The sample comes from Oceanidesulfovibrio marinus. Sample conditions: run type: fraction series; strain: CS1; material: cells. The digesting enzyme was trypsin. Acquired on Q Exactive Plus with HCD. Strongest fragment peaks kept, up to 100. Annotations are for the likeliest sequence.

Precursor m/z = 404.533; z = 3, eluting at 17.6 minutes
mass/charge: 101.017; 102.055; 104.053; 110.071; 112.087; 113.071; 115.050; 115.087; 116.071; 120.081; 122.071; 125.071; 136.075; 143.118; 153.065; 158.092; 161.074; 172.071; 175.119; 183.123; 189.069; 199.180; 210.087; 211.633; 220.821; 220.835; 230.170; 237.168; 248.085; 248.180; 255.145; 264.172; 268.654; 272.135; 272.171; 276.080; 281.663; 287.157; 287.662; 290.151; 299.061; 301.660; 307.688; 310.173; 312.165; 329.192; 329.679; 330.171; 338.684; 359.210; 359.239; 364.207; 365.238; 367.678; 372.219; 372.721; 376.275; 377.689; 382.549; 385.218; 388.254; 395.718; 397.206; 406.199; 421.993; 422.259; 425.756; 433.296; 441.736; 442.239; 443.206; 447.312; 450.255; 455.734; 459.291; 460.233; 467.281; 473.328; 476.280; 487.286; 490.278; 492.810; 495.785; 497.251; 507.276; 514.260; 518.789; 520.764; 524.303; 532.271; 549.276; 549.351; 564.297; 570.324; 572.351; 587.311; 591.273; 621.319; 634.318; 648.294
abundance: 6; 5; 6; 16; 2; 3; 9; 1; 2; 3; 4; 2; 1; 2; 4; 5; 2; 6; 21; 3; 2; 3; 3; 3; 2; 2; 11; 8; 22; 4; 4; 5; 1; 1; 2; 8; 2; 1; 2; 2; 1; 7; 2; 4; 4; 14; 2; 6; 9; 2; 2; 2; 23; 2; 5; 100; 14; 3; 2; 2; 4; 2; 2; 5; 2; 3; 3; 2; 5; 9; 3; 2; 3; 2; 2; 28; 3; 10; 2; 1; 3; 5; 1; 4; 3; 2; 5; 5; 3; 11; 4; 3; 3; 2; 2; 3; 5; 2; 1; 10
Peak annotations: {"y1": 175.119, "y2": 272.171, "y3": 329.192, "y4": 460.233, "y5": 591.273, "y6": 648.294, "b4": 564.297, "b5": 621.319, "y1-NH3": 158.092, "y2-NH3": 255.145, "y3-NH3": 312.165, "y4-NH3": 443.206, "Imm-M": 104.053, "Imm-R-NH3": 112.087, "Imm-Y": 136.075, "whole tag": 230.170}
Match: (tmt)-GGGYGMMGPR [0.99]
Modifications: a TMT 6/10/11-plex tag on the N-terminus
Share of listed intensity explained: 21%
Cleavages seen: 6 of 9
Neutral mass: 1210.577 Da
Residues the ladder does not order: G1-Y4